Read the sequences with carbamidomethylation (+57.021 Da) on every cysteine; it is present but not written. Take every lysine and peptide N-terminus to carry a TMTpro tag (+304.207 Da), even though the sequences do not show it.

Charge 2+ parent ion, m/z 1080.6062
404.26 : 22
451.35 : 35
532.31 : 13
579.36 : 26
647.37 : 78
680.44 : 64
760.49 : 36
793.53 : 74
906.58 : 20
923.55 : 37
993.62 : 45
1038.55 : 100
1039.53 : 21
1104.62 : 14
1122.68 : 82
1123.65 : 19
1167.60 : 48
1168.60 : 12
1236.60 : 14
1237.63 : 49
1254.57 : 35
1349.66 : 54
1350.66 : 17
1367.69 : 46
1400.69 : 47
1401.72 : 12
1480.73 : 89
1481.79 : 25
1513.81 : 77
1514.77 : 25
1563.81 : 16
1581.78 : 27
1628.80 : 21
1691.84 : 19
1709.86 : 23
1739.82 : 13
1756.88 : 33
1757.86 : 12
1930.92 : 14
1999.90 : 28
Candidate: VQDLYDESILTQK, probability 99%
PTMs: only the fixed ones
Theoretical neutral mass: 2159.1971 Da
Error: +0.3 ppm
Intensity explained: 96%
Cleavages seen: 12 of 12
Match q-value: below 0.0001
Precursor neutral mass: 2159.198 Da
Order not fixed by the main ion series: none
Fragment ions: y1 = 451.35; y2 = 579.36; y3 = 680.44; y4 = 793.53; y5 = 906.58; y6 = 993.62; y7 = 1122.68; y8 = 1237.63; y9 = 1400.69; y10 = 1513.81; y11 = 1628.80; y12 = 1756.88; b1 = 404.26; b2 = 532.31; b3 = 647.37; b4 = 760.49; b5 = 923.55; b6 = 1038.55; b7 = 1167.60; b8 = 1254.57; b9 = 1367.69; b10 = 1480.73; b11 = 1581.78; b12 = 1709.86; y7-H2O = 1104.62; y12-NH3 = 1739.82; b8-H2O = 1236.60; b9-H2O = 1349.66; b11-H2O = 1563.81; b12-H2O = 1691.84; b6 iso1 = 1039.53; y7 iso1 = 1123.65; b7 iso1 = 1168.60; y9 iso1 = 1401.72; b10 iso1 = 1481.79; y10 iso1 = 1514.77; y12 iso1 = 1757.86

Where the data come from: The sample material stems from Streptomyces formicae. Conditions of this sample: material: whole-cell biomass; medium: SFM agar; time: 5 days growth. For digestion, trypsin was used. Note that the data were acquired on Orbitrap Eclipse with CID fragmentation. Expect fragment mass errors of up to 0.5 m/z.